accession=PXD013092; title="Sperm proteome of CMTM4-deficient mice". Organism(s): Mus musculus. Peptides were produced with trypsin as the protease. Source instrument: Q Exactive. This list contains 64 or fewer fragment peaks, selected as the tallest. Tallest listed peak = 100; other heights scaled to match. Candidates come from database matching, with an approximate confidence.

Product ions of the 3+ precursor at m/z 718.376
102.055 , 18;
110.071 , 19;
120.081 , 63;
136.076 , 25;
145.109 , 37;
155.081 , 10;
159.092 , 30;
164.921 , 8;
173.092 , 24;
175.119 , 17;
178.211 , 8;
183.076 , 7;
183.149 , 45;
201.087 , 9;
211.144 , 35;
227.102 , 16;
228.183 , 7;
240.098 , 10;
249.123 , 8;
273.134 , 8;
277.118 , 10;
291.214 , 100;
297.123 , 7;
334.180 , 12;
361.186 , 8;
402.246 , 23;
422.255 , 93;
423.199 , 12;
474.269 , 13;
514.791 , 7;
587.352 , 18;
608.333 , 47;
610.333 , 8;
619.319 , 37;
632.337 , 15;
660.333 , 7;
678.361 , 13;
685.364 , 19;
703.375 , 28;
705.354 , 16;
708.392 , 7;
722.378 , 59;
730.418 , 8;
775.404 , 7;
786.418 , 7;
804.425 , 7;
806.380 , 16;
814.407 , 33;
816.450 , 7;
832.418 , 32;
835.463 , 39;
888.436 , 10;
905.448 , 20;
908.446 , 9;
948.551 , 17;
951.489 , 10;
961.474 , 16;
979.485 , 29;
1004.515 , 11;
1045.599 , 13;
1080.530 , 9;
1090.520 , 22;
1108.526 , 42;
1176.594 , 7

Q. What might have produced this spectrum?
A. EATEK(itraq4)EFEPLLNWMK(itraq4)
Probability correct: 99%

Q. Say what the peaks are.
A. 102.06 a1, 120.08 Imm-F, 145.11 whole tag, 159.09 Imm-W, 173.09 a2, 183.08 b2-H2O, 183.15 PL-CO internal, 201.09 b2, 211.14 PL internal, 227.10 EP internal, 249.12 EF-CO internal, 277.12 EF internal, 291.21 y1, 402.25 EK(itraq4) internal, 422.26 y2, 514.79 y7-NH3++, 608.33 y3, 632.34 TEK(itraq4)E internal, 678.36 EK(itraq4)EF internal, 685.36 b5-H2O, 703.38 b5, 705.35 y4-NH3, 722.38 y4, 804.43 a6, 814.41 b6-H2O, 832.42 b6, 835.46 y5, 948.55 y6, 951.49 a7, 961.47 b7-H2O, 979.49 b7, 1045.60 y7, 1080.53 a8, 1090.52 b8-H2O, 1108.53 b8

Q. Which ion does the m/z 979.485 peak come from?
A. The peak at m/z 979.485 is the ion b7, which here means the first 7 residues (EATEKEF), charge 1+.

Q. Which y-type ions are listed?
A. y1, y2, y3, y4, y5, y6 and y7.